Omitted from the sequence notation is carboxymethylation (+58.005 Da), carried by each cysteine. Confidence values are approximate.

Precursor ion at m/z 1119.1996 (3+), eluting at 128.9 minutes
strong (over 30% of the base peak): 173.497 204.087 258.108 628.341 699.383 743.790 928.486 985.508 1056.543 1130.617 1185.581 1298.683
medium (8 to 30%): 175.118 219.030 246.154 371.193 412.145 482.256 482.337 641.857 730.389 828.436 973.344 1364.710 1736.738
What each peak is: 175.118 y1, 246.154 y2, 258.108 b3, 371.193 int. LEAG, 412.145 b5-H2O, 628.341 y6, 699.383 y7, 928.486 y9, 985.508 y10, 1056.543 y11, 1185.581 y12, 1298.683 y13
Peptide: EAGGDEIDWGDDATALQITVLEAGTQAPEGVAR
Certainty: strong
Competing matches: none in contention
Theoretical neutral mass: 3354.5852 Da
Precursor error: -2.4 ppm
Matched intensity: 57%
Bond coverage: 10 of 32
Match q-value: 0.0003
Order taken from the database: E1-G3, G4-V20, T25-Q26, P28-V31

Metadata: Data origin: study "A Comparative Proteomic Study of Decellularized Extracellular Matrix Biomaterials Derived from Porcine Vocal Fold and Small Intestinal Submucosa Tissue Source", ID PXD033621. Taxon: Sus scrofa. Conditions of this sample: material: vocal fold; treatment: decellularized. Enzyme used for proteolysis: trypsin. MS used: Orbitrap Fusion.